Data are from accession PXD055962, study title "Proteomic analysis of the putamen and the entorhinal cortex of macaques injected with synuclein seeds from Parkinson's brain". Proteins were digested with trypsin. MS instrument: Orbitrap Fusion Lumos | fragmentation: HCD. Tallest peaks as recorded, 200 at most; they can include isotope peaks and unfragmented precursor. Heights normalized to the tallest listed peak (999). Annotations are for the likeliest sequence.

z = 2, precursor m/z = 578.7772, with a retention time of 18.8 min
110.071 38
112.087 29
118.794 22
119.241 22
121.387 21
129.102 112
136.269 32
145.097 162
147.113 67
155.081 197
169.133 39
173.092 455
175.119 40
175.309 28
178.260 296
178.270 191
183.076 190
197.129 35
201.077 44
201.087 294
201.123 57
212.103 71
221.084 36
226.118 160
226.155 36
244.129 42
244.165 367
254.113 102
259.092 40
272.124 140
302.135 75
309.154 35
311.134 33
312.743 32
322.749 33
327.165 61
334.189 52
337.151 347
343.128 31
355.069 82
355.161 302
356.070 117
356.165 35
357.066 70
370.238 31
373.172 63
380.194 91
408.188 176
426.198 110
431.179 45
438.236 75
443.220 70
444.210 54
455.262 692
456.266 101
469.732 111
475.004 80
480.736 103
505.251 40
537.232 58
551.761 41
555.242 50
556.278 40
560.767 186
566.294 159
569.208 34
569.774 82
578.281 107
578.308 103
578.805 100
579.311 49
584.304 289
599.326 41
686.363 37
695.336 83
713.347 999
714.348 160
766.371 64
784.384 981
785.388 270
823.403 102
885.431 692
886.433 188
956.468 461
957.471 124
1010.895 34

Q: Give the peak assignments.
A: y(1) = 147.113, y(2) = 244.165, y(4) = 455.262, y(5) = 584.304, y(6) = 713.347, y(7) = 784.384, y(8) = 885.431, y(8)++ = 443.220, y(9) = 956.468, b(2) = 201.087, b(3) = 272.124, b(4) = 373.172, b(5) = 444.210, y(1)-H2O = 129.102, y(2)-H2O = 226.155, y(4)-NH3 = 438.236, y(5)-H2O = 566.294, y(6)-H2O = 695.336, y(7)-H2O = 766.371, y(9)-H2O++ = 469.732, y(10)-H2O++ = 505.251, b(2)-H2O = 183.076, b(3)-H2O = 254.113, b(4)-H2O = 355.161, b(5)-H2O = 426.198, b(6)-H2O = 555.242, a(2) = 173.092, a(3) = 244.129, precursor-H2O++ = 569.774, int PN = 212.103, int EE = 259.092, int TAE = 302.135, int PNP = 309.154, int TAEE = 431.179, b(4)-H2O M+1 = 356.165, y(4) M+1 = 456.266, y(6) M+1 = 714.348, y(7) M+1 = 785.388, y(8) M+1 = 886.433, y(9) M+1 = 957.471

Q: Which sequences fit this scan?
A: EAATAEEPNPK [99%]